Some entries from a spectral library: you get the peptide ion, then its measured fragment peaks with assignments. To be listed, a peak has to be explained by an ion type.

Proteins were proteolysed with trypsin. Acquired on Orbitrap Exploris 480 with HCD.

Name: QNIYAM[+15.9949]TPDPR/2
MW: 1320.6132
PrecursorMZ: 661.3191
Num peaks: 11
136.077 7 imm. Y
175.121 13 y1
225.100 8 b2-18
226.083 8 b2-17
243.111 20 b2
272.174 100 y2
339.171 7 b3-17
732.334 12 y6
803.377 20 y7
966.444 24 y8
1079.532 9 y9
How sure: very strong

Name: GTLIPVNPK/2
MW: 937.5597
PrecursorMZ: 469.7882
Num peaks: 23
129.103 11 y1-18
130.087 3 y1-17
131.082 4 a2
141.067 2 b2-18
147.114 5 y1
159.078 6 b2
169.135 2 int(PV-28)
197.130 3 int(PV)
215.142 1 int(TL)
226.156 8 y2-18
244.167 9 y2
254.151 47 b3-18
272.162 12 b3
277.670 9 y5^2
311.173 19 int(PVN)
341.184 4 y3-17
358.210 14 y3
424.260 3 int(IPVN)
457.283 2 y4
537.309 2 y5-17
554.333 100 y5
667.417 14 y6
780.499 5 y7
How sure: very strong

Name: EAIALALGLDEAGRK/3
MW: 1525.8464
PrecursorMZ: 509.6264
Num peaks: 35
102.056 9 a1
129.104 7 y1-18
143.120 5 int(LG-28)
157.134 53 int(AI-28)
171.113 6 int(LG)
173.093 27 a2
183.078 15 b2-18
185.130 54 int(AI)
201.088 25 b2
242.152 12 int(ALG)
256.167 34 int(AIA)
296.162 41 b3-18
298.215 7 int(IAL)
314.174 6 b3
360.237 10 y3
367.202 29 b4-18
369.253 9 int(AIAL)
385.209 7 b4
394.721 8 y7^2
423.230 37 y8^2
431.274 13 y4
479.771 54 y9^2
515.290 72 y10^2
560.317 20 y5
571.832 46 y11^2
607.353 69 y12^2
657.333 4 y6-18
658.314 3 y6-17
663.890 11 y13^2
675.344 47 y6
788.432 19 y7
828.424 5 y8-17
845.452 100 y8
958.530 29 y9
1029.580 28 y10
How sure: very strong

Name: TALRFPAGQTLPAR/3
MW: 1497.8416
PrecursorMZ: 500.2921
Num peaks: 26
101.072 17 imm. Q
129.067 11 int(AG)
145.099 70 a2
155.083 21 b2-18
172.108 15 y3^2
173.093 29 b2
175.121 42 y1
187.145 16 int(TL-28)
215.141 13 int(TL)
326.187 17 y3-17
343.212 100 y3
456.296 34 y4
471.769 16 b9^2
557.347 79 y5
589.343 21 b5
607.354 16 y11^2
654.882 12 y12-18^2
655.382 26 y12-17^2
663.889 99 y12^2
685.405 18 y6
699.408 32 y13^2
742.425 31 y7
757.439 16 b7
814.467 23 b8
942.523 15 b9
1025.561 13 b10-18
How sure: very strong

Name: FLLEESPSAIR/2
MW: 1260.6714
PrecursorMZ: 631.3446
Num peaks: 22
102.055 3 imm. E
120.081 41 imm. F
175.120 10 y1
199.181 7 int(LL-28)
215.140 20 int(LE-28)
227.177 5 int(LL)
233.166 77 a2
243.134 16 int(LE)
261.161 60 b2
272.162 18 int(SAI)
288.206 4 y2
372.180 4 int(LEE)
374.248 8 b3
503.292 5 b4
543.328 33 y5
741.387 5 y7-18
759.403 67 y7
870.436 8 y8-18
888.447 79 y8
983.512 3 y9-18
1001.532 100 y9
1114.614 5 y10
How sure: very strong